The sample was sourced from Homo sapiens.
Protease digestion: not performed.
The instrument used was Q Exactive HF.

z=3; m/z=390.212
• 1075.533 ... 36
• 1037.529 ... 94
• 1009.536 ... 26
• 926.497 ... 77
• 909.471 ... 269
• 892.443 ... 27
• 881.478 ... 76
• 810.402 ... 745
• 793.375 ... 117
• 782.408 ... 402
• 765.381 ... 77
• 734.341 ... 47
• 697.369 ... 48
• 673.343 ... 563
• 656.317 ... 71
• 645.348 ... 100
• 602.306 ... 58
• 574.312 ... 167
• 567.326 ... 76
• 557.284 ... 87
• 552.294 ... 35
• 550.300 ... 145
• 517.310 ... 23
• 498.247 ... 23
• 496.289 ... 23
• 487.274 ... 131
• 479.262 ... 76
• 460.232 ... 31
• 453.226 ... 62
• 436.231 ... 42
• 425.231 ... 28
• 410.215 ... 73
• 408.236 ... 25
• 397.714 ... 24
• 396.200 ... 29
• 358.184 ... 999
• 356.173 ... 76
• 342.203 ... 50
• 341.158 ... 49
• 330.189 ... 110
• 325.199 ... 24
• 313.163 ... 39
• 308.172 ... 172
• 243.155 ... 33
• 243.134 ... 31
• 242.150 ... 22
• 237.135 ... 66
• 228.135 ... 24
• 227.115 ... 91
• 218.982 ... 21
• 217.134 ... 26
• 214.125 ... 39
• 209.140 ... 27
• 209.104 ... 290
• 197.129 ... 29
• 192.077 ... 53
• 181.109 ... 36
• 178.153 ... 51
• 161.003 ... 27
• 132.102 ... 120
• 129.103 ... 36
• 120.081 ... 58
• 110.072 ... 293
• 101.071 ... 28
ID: SRNPFAHVQL - firm
Modified residues: none; Bond coverage: 6 of 9; Protein: BAR/IMD domain-containing adapter protein 2 (BAIAP2, Q9UQB8); Observed mass: 1167.614 Da; Residues whose order the peaks leave open: S1-N3, P4-F5
What each peak is: 101.071 imm(Q), 110.072 imm(H), 120.081 imm(F), 132.102 y1, 181.109 internal-AH-CO, 209.104 internal-AH, 209.140 internal-HV-CO, 227.115 b2-NH3, 228.135 internal-VQ, 237.135 internal-HV, 242.150 y2-H2O, 243.134 y2-NH3, 308.172 internal-AHV, 330.189 a3, 341.158 b3-NH3, 342.203 y3-NH3, 356.173 internal-FAH, 358.184 b3, 397.714 y7-NH3 2+, 436.231 internal-AHVQ, 453.226 internal-PFAH, 479.262 y4-NH3, 496.289 y4, 550.300 y5-NH3, 552.294 internal-PFAHV, 567.326 y5, 574.312 a5, 602.306 b5, 645.348 a6, 656.317 b6-NH3, 673.343 b6, 697.369 y6-NH3, 782.408 a7, 793.375 b7-NH3, 810.402 b7, 881.478 a8, 892.443 b8-NH3, 909.471 b8, 1009.536 a9, 1037.529 b9